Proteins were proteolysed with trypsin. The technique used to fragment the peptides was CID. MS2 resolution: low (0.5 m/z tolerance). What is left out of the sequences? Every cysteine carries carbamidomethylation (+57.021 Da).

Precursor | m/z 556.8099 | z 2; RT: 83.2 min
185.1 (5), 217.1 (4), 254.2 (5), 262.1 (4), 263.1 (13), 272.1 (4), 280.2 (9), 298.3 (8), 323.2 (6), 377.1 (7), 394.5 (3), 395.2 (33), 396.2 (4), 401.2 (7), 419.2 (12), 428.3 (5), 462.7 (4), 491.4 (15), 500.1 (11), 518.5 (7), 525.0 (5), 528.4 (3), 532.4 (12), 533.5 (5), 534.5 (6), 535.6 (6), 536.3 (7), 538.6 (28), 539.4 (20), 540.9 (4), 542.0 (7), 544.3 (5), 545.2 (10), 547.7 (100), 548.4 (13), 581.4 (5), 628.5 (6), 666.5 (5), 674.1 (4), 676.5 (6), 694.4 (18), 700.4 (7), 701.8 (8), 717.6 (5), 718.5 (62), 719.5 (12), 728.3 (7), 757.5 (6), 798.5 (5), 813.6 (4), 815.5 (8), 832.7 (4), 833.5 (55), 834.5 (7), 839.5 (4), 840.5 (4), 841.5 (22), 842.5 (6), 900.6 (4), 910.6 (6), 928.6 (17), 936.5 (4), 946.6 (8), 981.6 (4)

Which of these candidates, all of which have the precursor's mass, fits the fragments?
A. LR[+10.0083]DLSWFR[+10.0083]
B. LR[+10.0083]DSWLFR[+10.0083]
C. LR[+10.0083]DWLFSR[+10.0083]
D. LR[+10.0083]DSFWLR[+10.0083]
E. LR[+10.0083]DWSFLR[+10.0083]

Candidate C.

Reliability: very high, 99%
Assigned peaks: 547.7 = p-H2O++; 718.5 = y_5+; 833.5 = y_6+; 395.2 = b_3+; 841.5 = b_6+; 694.4 = b_5+; 928.6 = b_7+; 491.4 = y_7-H2O++; 263.1 = b_2-NH3+; 532.4 = y_4+; 719.5 = y_5+ isotope; 419.2 = y_3+; 280.2 = b_2+; 815.5 = y_6-H2O+; 401.2 = y_3-H2O+; 834.5 = y_6+ isotope; 700.4 = y_5-H2O+; 842.5 = b_6+ isotope; 676.5 = b_5-H2O+; 910.6 = b_7-H2O+; 185.1 = y_1+; 533.5 = y_4+ isotope; 254.2 = y_2-H2O+; 666.5 = a_5+; 581.4 = b_4+; 272.1 = y_2+; 396.2 = b_3+ isotope; 981.6 = y_7-H2O+